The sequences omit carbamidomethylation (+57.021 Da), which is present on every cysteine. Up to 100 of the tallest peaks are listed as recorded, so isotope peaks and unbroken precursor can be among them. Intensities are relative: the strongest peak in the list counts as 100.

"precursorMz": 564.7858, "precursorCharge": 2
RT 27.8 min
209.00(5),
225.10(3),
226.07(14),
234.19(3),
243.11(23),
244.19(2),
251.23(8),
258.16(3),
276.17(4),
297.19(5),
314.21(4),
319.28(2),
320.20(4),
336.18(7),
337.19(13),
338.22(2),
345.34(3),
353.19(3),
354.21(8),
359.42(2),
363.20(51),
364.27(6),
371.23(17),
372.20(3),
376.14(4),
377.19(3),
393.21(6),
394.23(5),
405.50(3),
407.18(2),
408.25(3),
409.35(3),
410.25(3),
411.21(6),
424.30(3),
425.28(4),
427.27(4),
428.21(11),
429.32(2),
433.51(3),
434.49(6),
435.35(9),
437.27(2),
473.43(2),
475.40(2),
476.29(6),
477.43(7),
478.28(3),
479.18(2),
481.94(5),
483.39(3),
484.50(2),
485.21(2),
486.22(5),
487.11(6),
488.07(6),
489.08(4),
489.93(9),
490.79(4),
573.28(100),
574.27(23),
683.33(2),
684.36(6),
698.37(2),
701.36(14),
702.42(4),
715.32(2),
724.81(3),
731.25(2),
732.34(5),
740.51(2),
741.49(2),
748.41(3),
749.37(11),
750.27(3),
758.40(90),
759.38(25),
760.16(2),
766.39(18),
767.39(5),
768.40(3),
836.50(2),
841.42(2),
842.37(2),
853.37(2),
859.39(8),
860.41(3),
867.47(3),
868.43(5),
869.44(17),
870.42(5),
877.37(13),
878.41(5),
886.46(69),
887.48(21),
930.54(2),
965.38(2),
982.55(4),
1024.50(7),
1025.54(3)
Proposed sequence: NQQGQPISEK
Confidence: almost certain
PTMs: none
Molecular formula: C46H77N15O18
Calculated monoisotopic mass: 1127.5571 Da
Backbone bonds with an ion: 8 of 9
Species: Bdellovibrio bacteriovorus
Measured neutral mass: 1127.557 Da
Residues the ladder does not order: N1-Q2
Ion assignments: 225.10 -> b2-H2O, 226.07 -> b2-NH3, 243.11 -> b2, 258.16 -> y2-H2O, 276.17 -> y2, 353.19 -> b3-H2O, 354.21 -> b3-NH3, 363.20 -> y3, 364.27 -> y3 isotope, 371.23 -> b3, 372.20 -> b3 isotope, 410.25 -> b4-H2O, 411.21 -> b4-NH3, 428.21 -> b4, 429.32 -> b4 isotope, 476.29 -> y4, 573.28 -> y5, 574.27 -> y5 isotope, 683.33 -> y6-H2O, 684.36 -> y6-NH3, 701.36 -> y6, 702.42 -> y6 isotope, 748.41 -> b7-H2O, 749.37 -> b7-NH3, 750.27 -> b7-NH3 isotope, 758.40 -> y7, 759.38 -> y7 isotope, 766.39 -> b7, 767.39 -> b7 isotope, 853.37 -> b8, 868.43 -> y8-H2O, 869.44 -> y8-NH3, 870.42 -> y8-NH3 isotope, 886.46 -> y8, 887.48 -> y8 isotope, 982.55 -> b9

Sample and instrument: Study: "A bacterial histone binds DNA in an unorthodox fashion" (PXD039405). Experimental condition: organism: Bdellovibrio bacteriovorus; material: cells; extract: sucrose gradient top fraction (soluble cytosolic proteins); method: LTQ Orbitrap Velos, CID, 120 min stepped gradient. Enzyme: trypsin. Fragmentation used: CID. Fragment masses are of low resolution, good to about 0.5 m/z.